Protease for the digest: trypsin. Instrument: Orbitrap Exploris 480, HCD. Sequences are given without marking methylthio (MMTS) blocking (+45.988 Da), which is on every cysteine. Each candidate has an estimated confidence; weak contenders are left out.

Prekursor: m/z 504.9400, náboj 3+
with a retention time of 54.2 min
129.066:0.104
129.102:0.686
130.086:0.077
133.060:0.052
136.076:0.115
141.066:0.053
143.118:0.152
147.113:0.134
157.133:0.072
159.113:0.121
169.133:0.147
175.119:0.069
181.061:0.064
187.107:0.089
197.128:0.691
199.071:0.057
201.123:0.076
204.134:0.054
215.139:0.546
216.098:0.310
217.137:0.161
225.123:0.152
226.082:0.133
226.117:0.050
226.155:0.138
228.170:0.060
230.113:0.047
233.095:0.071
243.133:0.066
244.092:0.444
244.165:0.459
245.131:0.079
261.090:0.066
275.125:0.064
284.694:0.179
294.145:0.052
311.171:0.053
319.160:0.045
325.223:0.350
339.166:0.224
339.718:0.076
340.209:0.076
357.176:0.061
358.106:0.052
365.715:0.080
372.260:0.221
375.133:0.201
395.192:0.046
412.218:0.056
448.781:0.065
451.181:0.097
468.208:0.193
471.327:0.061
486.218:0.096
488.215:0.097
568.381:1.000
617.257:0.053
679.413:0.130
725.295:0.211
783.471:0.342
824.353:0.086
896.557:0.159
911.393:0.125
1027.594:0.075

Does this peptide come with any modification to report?
None.

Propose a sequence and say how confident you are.
1. ELNEMLSQPVKPK - confident

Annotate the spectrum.
y1	147.113
y2	244.165
y3	372.260
y4	471.327
y5	568.381
y5^2+	284.694
y7	783.471
y8	896.557
y8^2+	448.781
y9	1027.594
b2	243.133
b3	357.176
b4	486.218
b5	617.257
y1-H2O	129.102
y1-NH3	130.086
y2-H2O	226.155
y6-NH3	679.413
y6-NH3^2+	340.209
b2-H2O	225.123
b3-H2O	339.166
b4-H2O	468.208
a2	215.139
int(PV-CO)	169.133
int(PV)	197.128
int(LS)	201.123
int(SQ)	216.098
int(ML-CO)	217.137
int(NE-H2O)	226.082
int(QP)	226.117
int(VK)	228.170
int(EM-CO)	233.095
int(NE)	244.092
int(ML)	245.131
int(EM)	261.090
int(PVK)	325.223
int(NEM)	375.133
int(SQPV)	412.218
int(LNEM)	488.215

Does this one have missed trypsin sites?
Missed cleavages: none.